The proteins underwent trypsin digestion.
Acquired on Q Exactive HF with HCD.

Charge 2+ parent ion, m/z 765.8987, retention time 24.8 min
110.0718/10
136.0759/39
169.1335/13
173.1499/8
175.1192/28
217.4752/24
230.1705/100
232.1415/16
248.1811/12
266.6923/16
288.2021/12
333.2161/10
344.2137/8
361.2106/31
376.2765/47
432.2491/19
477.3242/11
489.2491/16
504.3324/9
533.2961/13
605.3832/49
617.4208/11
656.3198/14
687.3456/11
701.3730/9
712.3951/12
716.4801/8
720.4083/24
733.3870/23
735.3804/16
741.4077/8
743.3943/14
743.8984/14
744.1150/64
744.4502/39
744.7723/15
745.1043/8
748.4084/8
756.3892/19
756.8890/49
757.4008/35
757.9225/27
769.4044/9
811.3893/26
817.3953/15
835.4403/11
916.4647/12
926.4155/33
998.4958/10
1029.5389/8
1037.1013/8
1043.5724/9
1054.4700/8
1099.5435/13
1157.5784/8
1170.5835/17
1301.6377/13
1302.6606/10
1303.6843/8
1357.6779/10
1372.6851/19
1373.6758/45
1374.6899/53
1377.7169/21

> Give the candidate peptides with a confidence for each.
[TMT6plex]-MATYDDGATK[TMT6plex] (prob. 0.99)

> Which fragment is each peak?
intact tag: 230.1705
precursor-H2O(2+): 756.8890
y4: 605.3832
y1: 376.2765
Imm-Y: 136.0759
b6: 926.4155
b1: 361.2106
b5: 811.3893
y5: 720.4083
b2: 432.2491
y9: 1170.5835
y8: 1099.5435
b3: 533.2961
y6: 835.4403
y2: 477.3242
a1: 333.2161
y7: 998.4958
b8: 1054.4700

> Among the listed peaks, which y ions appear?
y1, y2, y4, y5, y6, y7, y8 and y9.